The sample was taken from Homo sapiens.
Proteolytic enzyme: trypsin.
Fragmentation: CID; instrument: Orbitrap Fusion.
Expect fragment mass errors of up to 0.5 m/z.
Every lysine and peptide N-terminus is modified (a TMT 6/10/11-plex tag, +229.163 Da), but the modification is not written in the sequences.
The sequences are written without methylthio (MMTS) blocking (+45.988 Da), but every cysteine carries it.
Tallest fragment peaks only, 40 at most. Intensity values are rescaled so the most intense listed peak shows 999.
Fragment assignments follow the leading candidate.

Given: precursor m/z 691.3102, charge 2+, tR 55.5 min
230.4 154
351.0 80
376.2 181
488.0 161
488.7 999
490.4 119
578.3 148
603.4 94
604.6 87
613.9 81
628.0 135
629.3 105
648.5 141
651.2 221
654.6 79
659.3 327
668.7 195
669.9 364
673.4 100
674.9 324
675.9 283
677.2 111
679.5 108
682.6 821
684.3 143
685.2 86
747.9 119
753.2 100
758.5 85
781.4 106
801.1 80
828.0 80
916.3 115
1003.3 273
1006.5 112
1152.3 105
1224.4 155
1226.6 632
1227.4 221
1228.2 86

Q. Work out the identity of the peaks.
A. a_1 at 351.0, y_1 at 376.2, y_2 at 490.4, b_3 at 629.3, precursor-H2O^2 at 682.6, y_4 at 753.2, y_5 at 916.3, y_6 at 1003.3, b_6 at 1006.5

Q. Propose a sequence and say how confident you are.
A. CSYCNNK
Certainty: high

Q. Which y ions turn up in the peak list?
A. y1, y2, y4, y5 and y6.